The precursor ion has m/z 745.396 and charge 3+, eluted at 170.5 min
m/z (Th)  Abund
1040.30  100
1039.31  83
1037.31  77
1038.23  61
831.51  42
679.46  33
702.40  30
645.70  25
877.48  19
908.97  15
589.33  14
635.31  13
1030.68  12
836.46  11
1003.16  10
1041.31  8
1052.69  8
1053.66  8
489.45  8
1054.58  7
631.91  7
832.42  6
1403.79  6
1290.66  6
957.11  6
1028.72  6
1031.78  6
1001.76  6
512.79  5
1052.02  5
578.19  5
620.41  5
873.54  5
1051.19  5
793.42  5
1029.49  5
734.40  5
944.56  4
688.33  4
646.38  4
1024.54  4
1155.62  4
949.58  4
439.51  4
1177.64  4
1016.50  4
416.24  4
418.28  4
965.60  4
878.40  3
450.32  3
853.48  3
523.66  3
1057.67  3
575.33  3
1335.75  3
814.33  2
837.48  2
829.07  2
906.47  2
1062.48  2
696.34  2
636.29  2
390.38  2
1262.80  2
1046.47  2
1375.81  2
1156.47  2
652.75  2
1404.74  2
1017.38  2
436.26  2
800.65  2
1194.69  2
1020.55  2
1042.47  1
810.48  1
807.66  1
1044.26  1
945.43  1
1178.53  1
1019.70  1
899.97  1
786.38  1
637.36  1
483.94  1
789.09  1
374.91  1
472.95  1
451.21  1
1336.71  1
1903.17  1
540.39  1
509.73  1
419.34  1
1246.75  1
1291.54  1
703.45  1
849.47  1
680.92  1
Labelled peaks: y6 635.31 | y7 734.40 | y8 831.51 | y8²⁺ 416.24 | y9 944.56 | y10 1057.67 | y12 1335.75 | y15²⁺ 873.54 | y16²⁺ 908.97 | b2 489.45 | b3 620.41 | b7 1177.64 | b7²⁺ 589.33 | b8 1290.66 | b8²⁺ 645.70 | b9 1403.79 | b9²⁺ 702.40 | b12²⁺ 829.07 | b15²⁺ 957.11 | b16²⁺ 1030.68 | y6+i 636.29 | y8+i 832.42 | y9+i 945.43 | b7+i 1178.53 | b8+i 1291.54 | y12+i 1336.71 | b9+i 1404.74
Candidate peptides: {"[TMTpro]-LAMQEFMILPVGAANFR and a sodium ion in place of a proton (+21.982 Da), position not fixed by the fragments": "90%"}
Protein match: Alpha-enolase (ENO1, P06733)

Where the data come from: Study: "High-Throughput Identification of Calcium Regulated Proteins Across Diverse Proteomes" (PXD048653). The biological material was derived from Homo sapiens. Proteome integral solubility alteration (PISA) thermal stability assays were used to find proteins whose thermostability changes with calcium, across human cell lysate, yeast lysate and mouse mitochondria. In these runs, HEK293T lysates treated with EGTA, calcium, magnesium or calcium plus magnesium were heated over a 42-62 °C gradient, and the soluble fractions were TMTpro-multiplexed and fractionated. Sample details: strain: HEK293T; material: cell lysate, soluble fraction after heating; treatment: thermal gradient 42-62 °C (PISA); fraction: 3. The digest was prepared with trypsin. Acquired on Orbitrap Eclipse with CID. Fragment m/z values are accurate only to about 0.5.